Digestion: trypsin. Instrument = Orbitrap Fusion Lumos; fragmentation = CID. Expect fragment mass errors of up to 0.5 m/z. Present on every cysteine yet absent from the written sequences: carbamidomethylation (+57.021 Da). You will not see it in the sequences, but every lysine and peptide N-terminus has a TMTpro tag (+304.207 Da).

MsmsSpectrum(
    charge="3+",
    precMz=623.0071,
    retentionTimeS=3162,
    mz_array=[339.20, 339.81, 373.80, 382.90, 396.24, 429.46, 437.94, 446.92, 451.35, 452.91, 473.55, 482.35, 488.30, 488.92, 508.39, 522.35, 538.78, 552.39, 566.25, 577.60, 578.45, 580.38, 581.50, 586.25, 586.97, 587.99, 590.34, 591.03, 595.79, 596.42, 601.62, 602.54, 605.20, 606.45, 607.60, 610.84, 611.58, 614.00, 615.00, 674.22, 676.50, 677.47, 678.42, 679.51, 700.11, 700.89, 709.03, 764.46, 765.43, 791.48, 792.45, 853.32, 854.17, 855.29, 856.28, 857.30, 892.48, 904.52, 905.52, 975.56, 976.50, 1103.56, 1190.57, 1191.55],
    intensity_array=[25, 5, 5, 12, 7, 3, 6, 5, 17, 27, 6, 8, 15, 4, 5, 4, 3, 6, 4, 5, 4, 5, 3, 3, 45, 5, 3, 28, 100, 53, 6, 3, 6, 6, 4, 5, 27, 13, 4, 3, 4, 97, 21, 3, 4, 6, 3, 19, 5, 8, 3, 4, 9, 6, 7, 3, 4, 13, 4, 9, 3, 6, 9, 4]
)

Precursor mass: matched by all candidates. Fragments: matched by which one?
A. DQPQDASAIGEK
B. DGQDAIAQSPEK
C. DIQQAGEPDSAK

B = DGQDAIAQSPEK. For the b and y ions, the match counts are 3 for A, 16 for B and 2 for C.

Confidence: 0.99
Fragment assignments:
339.20: y3^2+
382.90: y4^2+
451.35: y1
452.91: b6^2+
482.35: y6^2+
488.30: b7^2+
552.39: b8^2+
580.38: y2
586.97: b9-H2O^2+
595.79: b9^2+
677.47: y3
678.42: y3 isotope
709.03: b11^2+
764.46: y4
765.43: y4 isotope
791.48: b5
792.45: b5 isotope
892.48: y5
904.52: b6
905.52: b6 isotope
975.56: b7
976.50: b7 isotope
1103.56: b8
1190.57: b9
1191.55: b9 isotope